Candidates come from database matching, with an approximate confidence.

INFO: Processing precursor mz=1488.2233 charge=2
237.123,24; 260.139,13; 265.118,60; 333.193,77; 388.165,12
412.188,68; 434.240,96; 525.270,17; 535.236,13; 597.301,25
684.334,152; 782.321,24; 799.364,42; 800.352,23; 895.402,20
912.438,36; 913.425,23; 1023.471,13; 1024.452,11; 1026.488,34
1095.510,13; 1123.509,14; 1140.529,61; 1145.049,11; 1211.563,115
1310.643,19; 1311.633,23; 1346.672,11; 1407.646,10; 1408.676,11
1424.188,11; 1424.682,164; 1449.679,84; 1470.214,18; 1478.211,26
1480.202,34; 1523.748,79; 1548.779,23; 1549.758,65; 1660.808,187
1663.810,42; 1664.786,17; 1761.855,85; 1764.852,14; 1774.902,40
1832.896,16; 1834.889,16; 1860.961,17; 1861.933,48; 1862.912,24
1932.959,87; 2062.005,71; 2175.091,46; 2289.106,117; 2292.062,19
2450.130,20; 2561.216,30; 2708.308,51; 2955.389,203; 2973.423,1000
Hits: {"TYFLC[Carbamidomethyl]NLEASLHVNVANNLDSYTWK selected as M+3": 0.99}
Mods: carbamidomethylation on C5
Monoisotopic mass: 2971.4174 Da
Bonds covered: 16 of 24
Protein: PKD domain containing protein (Fjoh_1123, A5FKW5)
Protein positions: 872-896
Precursor neutral mass: 2974.432 Da (M+3 peak)
Order not shown by the fragments: T1-Y2, C5-L7, E8-L11, N18-L19, W24-K25
Labelled peaks: [(333.193, "y2"), (434.240, "y3"), (597.301, "y4"), (684.334, "y5"), (799.364, "y6"), (1026.488, "y8"), (1140.529, "y9"), (1211.563, "y10"), (1310.643, "y11"), (1424.682, "y12"), (1523.748, "y13"), (1660.808, "y14"), (2561.216, "y22"), (2708.308, "y23"), (265.118, "b2"), (412.188, "b3"), (525.270, "b4"), (912.438, "b7"), (1449.679, "b12"), (1761.855, "b15"), (1832.896, "b16"), (2289.106, "b20"), (1145.049, "b20(2+)"), (1123.509, "y9-NH3"), (1407.646, "y12-NH3"), (782.321, "b6-NH3"), (895.402, "b7-NH3"), (1023.471, "b8-H2O"), (1024.452, "b8-NH3"), (237.123, "a2"), (1478.211, "parent-NH3(2+)"), (388.165, "internal LC[Carbamidomethyl]N"), (535.236, "internal FLC[Carbamidomethyl]N")]

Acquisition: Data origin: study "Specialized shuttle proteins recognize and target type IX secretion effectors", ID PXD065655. The sample material stems from Flavobacterium johnsoniae. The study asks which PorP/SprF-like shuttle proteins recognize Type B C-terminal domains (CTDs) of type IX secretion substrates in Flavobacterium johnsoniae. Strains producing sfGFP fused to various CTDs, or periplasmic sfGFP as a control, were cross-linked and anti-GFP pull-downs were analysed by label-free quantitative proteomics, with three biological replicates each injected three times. Conditions of this sample: strain: CJ1827 (streptomycin-resistant derivative of ATCC 17061); material: cell lysate; medium: Casitone Yeast Extract (CYE); extract: anti-GFP co-immunoprecipitation after DSSO cross-linking. Proteins were digested with trypsin. Mass spectrometer: Q Exactive Plus. These are deconvoluted peaks, so an ion of higher charge, the precursor included, can appear at its 1+ m/z.